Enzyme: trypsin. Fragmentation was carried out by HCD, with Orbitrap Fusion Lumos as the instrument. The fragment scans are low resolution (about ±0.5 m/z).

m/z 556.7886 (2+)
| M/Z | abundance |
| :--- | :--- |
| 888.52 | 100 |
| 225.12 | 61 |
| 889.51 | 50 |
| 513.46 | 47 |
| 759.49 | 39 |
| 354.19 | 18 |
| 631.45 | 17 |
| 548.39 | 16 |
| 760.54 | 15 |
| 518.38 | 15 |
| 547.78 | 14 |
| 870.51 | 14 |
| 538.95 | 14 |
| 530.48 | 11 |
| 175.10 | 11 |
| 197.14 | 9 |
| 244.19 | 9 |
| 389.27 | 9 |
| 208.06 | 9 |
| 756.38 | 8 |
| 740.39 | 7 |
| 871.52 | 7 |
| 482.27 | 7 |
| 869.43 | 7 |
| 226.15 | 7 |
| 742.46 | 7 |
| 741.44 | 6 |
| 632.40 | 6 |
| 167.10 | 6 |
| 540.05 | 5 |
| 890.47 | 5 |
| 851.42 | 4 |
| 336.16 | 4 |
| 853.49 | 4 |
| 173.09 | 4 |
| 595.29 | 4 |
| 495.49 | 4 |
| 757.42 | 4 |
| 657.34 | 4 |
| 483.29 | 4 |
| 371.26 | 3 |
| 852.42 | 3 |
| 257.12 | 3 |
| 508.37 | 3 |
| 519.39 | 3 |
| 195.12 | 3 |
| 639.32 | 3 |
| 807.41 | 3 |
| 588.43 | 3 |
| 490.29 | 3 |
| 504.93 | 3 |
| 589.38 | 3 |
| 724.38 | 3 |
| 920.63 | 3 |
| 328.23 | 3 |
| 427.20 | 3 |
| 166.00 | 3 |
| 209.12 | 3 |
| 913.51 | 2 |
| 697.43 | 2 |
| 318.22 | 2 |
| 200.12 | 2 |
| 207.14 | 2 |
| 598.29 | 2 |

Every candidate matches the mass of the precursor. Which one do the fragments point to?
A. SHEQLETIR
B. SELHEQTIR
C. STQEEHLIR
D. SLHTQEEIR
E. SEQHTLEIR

Option A, SHEQLETIR. Matched ions (b and y): 12 for A, 4 for B, 2 for C, 2 for D and 5 for E.

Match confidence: 0.99
Interpreted peaks: 175.10 [y(1)] | 389.27 [y(3)] | 518.38 [y(4)] | 631.45 [y(5)] | 759.49 [y(6)] | 888.52 [y(7)] | 513.46 [y(8) 2+] | 225.12 [b(2)] | 354.19 [b(3)] | 482.27 [b(4)] | 595.29 [b(5)] | 724.38 [b(6)] | 742.46 [y(6)-NH3] | 870.51 [y(7)-H2O] | 207.14 [b(2)-H2O] | 336.16 [b(3)-H2O] | 807.41 [b(7)-H2O] | 197.14 [a(2)] | 547.78 [parent-H2O 2+] | 519.39 [y(4) isotope] | 632.40 [y(5) isotope] | 760.54 [y(6) isotope] | 889.51 [y(7) isotope]